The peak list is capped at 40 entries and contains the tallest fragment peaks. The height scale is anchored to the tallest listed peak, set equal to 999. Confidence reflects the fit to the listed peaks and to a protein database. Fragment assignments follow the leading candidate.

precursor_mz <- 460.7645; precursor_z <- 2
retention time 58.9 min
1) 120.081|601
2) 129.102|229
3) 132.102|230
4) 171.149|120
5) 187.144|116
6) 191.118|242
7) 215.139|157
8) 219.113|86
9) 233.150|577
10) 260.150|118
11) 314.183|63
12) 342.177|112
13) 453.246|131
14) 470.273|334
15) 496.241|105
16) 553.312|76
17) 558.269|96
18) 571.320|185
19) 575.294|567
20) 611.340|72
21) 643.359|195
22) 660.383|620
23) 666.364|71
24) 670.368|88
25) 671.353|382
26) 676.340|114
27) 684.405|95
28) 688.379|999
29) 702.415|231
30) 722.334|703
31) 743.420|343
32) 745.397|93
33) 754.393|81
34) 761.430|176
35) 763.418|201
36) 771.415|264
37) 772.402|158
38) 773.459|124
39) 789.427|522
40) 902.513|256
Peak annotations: {"132.102": "y1 +L", "233.150": "y2 +T", "702.415": "y7", "773.459": "y8 +A", "219.113": "b2 +FA", "575.294": "b6", "688.379": "b7 +L", "789.427": "b8 +T", "215.139": "y2-H2O", "684.405": "y7-H2O", "558.269": "b6-NH3", "670.368": "b7-H2O", "671.353": "b7-NH3", "771.415": "b8-H2O", "772.402": "b8-NH3", "191.118": "a2", "660.383": "a7", "761.430": "a8", "314.183": "int(AKGG)", "342.177": "int(GGNL)", "120.081": "Imm-F"}
Plausible peptides:
1) FAKGGNLTL 99%
Theoretical neutral mass: 919.5127 Da; Precursor error: +1.9 ppm; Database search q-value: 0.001; Protein match: SH3 domain-containing YSC84-like protein 1 (SH3YL1, Q96HL8); Location: 114-122; Species: Homo sapiens; Residues the ladder does not order: K3-N6

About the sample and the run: The sample derives from Homo sapiens. Sample details: material: primary tumor tissue (colon); clinical group: colorectal adenocarcinoma; extract: HLA class I peptides (W6/32 immunoprecipitation). The spectra come from peptides that were not subjected to protease digestion. The measurements were made on Orbitrap Ascend.